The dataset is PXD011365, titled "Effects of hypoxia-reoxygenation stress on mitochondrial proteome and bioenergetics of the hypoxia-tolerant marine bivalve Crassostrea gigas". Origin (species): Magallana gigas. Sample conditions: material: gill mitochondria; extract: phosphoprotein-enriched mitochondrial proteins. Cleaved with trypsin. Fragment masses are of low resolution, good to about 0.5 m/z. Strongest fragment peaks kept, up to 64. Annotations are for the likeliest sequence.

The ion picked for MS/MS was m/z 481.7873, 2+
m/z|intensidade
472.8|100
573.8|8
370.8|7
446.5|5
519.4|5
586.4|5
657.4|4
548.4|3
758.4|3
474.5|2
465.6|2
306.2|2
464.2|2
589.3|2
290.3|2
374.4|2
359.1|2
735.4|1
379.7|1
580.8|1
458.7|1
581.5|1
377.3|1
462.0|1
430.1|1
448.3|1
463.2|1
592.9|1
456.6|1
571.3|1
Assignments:
m/z 586.4: y5
m/z 657.4: y6
m/z 758.4: y7
m/z 370.8: y7-H2O^2
m/z 472.8: precursor-H2O^2
Possible peptides:
1. FGTAIVNLK	99%
Theoretical neutral mass: 961.5597 Da
Mass error: +0.4 ppm
Bond coverage: 3 of 8
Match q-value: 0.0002
Order taken from the database: F1-G2, I5-K9